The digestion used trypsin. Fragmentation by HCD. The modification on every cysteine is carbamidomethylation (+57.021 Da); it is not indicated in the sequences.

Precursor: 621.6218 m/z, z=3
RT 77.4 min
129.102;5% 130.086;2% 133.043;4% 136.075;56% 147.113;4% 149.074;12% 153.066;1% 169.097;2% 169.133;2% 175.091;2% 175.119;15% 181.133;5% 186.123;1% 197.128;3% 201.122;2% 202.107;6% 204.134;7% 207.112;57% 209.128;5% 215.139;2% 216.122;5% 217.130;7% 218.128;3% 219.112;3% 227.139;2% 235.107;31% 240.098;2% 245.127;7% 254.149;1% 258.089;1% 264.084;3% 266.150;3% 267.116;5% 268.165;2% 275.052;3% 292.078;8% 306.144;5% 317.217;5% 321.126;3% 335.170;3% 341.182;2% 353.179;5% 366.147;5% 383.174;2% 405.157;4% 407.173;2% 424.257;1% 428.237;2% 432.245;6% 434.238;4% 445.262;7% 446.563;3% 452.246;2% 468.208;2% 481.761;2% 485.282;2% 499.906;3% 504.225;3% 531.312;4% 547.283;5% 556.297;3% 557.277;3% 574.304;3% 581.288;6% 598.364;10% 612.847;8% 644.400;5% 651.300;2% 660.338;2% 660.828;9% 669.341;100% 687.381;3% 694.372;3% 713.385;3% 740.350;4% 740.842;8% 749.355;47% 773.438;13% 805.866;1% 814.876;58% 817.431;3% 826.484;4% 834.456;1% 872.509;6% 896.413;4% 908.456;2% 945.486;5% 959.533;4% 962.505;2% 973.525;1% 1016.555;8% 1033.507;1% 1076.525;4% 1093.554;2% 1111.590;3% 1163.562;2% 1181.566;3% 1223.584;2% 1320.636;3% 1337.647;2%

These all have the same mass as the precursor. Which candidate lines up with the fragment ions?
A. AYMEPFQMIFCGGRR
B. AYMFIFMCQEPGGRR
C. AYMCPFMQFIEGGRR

Choice C, AYMCPFMQFIEGGRR.

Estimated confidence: 99%
Peak assignments:
133.043: immonium C(cam)
136.075: immonium Y
175.119: y1
207.112: a2
235.107: b2
245.127: internal-PF
258.089: internal-CP
264.084: internal-MC-CO
292.078: internal-MC
366.147: b3
405.157: internal-CPF
407.173: internal-FMQ
428.237: y4-NH3
445.262: y4
481.761: y8²⁺
499.906: y12³⁺
504.225: internal-PFMQ
547.283: y9²⁺
556.297: y5-H2O
557.277: y5-NH3
574.304: y5
660.338: y11-H2O²⁺
660.828: y11-NH3²⁺
669.341: y11²⁺
740.350: y12-H2O²⁺
740.842: y12-NH3²⁺
749.355: y12²⁺
805.866: y13-H2O²⁺
814.876: y13²⁺
817.431: y7-NH3
834.456: y7
896.413: y14²⁺
945.486: y8-NH3
962.505: y8
1076.525: y9-NH3
1093.554: y9